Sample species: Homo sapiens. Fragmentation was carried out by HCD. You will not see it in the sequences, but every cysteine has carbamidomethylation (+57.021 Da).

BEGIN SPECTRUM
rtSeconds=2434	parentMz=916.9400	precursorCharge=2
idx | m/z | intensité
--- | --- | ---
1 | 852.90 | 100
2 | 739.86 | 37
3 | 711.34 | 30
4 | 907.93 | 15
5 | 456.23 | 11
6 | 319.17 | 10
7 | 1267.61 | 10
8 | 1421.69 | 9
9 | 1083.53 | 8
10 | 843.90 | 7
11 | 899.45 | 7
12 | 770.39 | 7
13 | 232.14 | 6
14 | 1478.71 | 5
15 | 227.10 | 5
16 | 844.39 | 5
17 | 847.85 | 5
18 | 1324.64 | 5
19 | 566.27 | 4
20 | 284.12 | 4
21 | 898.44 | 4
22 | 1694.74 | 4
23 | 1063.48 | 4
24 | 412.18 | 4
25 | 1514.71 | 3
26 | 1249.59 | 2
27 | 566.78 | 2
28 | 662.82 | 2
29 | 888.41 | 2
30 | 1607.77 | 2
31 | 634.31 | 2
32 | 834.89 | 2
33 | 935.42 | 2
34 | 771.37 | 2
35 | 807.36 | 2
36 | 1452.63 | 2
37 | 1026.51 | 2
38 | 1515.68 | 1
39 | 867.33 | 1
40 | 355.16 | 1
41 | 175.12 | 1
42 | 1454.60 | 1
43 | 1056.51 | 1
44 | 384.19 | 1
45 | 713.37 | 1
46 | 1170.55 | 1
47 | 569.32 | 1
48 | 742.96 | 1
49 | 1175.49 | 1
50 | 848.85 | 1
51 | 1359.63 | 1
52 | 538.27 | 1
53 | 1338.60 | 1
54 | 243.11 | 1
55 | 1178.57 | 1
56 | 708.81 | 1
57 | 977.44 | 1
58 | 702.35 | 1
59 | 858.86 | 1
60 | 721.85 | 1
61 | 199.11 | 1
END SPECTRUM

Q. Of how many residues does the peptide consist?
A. Its length is 21 residues.

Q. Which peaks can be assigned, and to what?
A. 175.12 [y1], 232.14 [y2], 319.17 [y3], 456.23 [y4], 569.32 [y5], 713.37 [y7], 770.39 [y8], 898.44 [y9], 1026.51 [y11], 1083.53 [y12], 1170.55 [y13], 1267.61 [y14], 634.31 [y14^2+], 1324.64 [y15], 662.82 [y15^2+], 1421.69 [y16], 711.34 [y16^2+], 1478.71 [y17], 739.86 [y17^2+], 1607.77 [y18], 852.90 [y19^2+], 888.41 [y20^2+], 355.16 [b4], 412.18 [b5], 566.27 [b7], 807.36 [b10], 935.42 [b12], 1063.48 [b13], 1514.71 [b18], 1249.59 [y14-H2O], 702.35 [y16-H2O^2+], 843.90 [y19-H2O^2+], 844.39 [y19-NH3^2+], 1359.63 [b17-H2O], 384.19 [a5], 538.27 [a7], 907.93 [parent-H2O^2+], 199.11 [int. PE-CO], 227.10 [int. PE], 243.11 [int. QGG], 284.12 [int. PEG]

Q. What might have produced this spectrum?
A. GAPEGPGPSGGAQGGSIHSGR (99%)

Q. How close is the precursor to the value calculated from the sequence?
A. theoretical_mz=916.9353; error=+5.1 ppm.

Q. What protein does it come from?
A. Sulfiredoxin-1 (SRXN1, Q9BYN0), residues 17 to 37.